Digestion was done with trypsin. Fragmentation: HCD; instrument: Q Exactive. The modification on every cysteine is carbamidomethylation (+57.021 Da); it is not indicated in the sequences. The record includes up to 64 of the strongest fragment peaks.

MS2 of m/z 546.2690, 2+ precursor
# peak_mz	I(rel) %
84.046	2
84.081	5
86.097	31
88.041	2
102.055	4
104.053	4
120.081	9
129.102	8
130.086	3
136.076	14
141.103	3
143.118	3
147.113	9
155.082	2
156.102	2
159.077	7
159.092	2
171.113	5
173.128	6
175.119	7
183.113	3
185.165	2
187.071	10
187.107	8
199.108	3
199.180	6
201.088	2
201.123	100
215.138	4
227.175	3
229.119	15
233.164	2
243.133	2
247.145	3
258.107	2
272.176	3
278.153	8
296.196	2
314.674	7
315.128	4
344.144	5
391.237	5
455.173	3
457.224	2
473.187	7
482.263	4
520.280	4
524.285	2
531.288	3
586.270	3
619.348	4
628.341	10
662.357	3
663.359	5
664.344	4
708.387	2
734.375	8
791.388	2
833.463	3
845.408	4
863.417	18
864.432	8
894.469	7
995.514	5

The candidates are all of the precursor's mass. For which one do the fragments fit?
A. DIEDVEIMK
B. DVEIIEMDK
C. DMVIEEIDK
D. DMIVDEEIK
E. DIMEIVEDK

It is A, DIEDVEIMK. Per candidate, the matched b and y ions number 9 for A, 3 for B, 1 for C, 1 for D and 3 for E.

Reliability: 99%
Interpreted peaks: {"147.113": "y1", "278.153": "y2", "391.237": "y3", "520.280": "y4", "619.348": "y5", "734.375": "y6", "863.417": "y7", "229.119": "b2", "473.187": "b4", "129.102": "y1-H2O", "130.086": "y1-NH3", "845.408": "y7-H2O", "455.173": "b4-H2O", "88.041": "a1", "201.123": "a2", "215.138": "int(IE-CO)", "243.133": "int(IE)", "344.144": "int(EDV)", "84.046": "imm E-H2O", "84.081": "imm K-NH3", "86.097": "imm L/I", "102.055": "imm E", "104.053": "imm M"}